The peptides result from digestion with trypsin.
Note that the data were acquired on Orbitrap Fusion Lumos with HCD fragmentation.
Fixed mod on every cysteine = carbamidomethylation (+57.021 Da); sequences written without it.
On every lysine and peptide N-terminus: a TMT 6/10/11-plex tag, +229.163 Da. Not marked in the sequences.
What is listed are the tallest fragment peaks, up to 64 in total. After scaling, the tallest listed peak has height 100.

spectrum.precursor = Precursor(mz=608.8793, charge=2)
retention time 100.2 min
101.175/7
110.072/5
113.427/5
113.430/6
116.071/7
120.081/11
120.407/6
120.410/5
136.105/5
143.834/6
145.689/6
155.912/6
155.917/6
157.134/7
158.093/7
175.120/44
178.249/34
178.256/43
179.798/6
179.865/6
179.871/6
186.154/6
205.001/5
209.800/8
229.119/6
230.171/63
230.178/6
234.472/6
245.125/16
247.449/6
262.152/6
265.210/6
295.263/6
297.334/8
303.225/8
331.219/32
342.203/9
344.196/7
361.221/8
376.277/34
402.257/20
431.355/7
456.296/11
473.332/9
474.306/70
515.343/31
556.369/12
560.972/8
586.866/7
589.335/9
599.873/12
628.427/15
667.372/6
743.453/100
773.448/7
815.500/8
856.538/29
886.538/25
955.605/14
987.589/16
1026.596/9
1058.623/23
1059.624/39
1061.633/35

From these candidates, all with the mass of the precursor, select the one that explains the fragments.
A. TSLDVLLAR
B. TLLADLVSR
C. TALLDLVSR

C, that is, TALLDLVSR.

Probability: 99%
Identified fragments: 175.120 (y1), 262.152 (y2), 361.221 (y3), 474.306 (y4), 589.335 (y5), 815.500 (y7), 886.538 (y8), 331.219 (b1), 402.257 (b2), 515.343 (b3), 628.427 (b4), 743.453 (b5), 856.538 (b6), 955.605 (b7), 158.093 (y1-NH3), 245.125 (y2-NH3), 344.196 (y3-NH3), 456.296 (y4-H2O), 303.225 (a1), 599.873 (parent-H2O²⁺), 229.119 (internal-LD), 342.203 (internal-LLD), 230.171 (whole tag)